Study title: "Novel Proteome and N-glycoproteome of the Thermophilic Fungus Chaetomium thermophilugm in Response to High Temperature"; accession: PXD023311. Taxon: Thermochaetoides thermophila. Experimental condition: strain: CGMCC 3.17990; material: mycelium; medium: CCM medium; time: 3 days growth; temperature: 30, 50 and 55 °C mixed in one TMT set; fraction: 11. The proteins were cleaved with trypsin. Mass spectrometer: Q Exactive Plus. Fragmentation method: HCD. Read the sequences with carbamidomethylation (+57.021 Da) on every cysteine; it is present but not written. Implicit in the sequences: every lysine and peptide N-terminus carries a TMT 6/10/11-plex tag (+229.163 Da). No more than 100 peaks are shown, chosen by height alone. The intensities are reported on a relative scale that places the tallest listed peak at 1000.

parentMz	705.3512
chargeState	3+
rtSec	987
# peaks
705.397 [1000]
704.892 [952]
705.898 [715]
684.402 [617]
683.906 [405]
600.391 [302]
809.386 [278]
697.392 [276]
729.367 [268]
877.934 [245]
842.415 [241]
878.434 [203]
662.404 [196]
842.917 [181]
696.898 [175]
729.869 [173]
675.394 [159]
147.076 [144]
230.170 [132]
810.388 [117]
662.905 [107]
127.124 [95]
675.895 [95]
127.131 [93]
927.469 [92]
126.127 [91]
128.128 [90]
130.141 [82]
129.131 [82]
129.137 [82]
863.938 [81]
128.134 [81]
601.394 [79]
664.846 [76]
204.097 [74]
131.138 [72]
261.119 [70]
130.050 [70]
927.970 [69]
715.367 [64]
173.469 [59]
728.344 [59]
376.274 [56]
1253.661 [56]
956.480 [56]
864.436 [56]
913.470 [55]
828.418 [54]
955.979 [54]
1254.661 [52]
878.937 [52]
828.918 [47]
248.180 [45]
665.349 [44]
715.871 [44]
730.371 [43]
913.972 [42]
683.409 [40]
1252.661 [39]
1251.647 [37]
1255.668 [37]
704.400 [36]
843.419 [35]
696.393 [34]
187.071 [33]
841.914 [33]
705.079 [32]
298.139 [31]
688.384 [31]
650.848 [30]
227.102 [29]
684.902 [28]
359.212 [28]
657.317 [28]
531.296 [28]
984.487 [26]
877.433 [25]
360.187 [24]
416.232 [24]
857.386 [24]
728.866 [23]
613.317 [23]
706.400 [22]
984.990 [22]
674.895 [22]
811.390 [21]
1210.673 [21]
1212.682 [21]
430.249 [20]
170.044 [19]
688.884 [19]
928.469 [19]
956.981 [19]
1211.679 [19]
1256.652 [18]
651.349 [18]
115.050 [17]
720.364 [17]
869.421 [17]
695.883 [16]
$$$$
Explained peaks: y1+ +Q = 147.076, y2+ +G = 204.097, y3+ +G = 261.119, y4+ +V = 360.187, y7+ +PEA = 657.317, b3+ +YGY = 613.317, b4+ +D = 728.344, b5+ +E = 857.386, b7++ +NK = 664.846, b8++ +E = 729.367, b10++ +PE = 842.415, b11++ +A = 877.934, b12++ +V = 927.469, b13++ +G = 955.979, b14++ +G = 984.487, y2-NH3+ = 187.071, b8-H2O++ = 720.364, b11-NH3++ = 869.421, internal PEA = 298.139, intact tag = 230.170, reporter ion = 126.127, reporter ion = 127.124, reporter ion = 127.131, reporter ion = 128.128, reporter ion = 128.134, reporter ion = 129.131, reporter ion = 129.137, reporter ion = 130.141, reporter ion = 131.138, b7++ 13C = 665.349, b8++ 13C = 729.869, b8++ 13C2 = 730.371, b10++ 13C = 842.917, b10++ 13C2 = 843.419, b11++ 13C = 878.434, b11++ 13C2 = 878.937, b12++ 13C = 927.970, b12++ 13C2 = 928.469, b13++ 13C = 956.480, b13++ 13C2 = 956.981, b14++ 13C = 984.990
Sequences that fit:
- YGYDENKEPEAVGGQ | 0.99
Modifications: only the fixed ones
Elemental formula: C87[13C]8H142N20[15N]2O32
Precursor error: -2.5 ppm
Species: Chaetomium thermophilum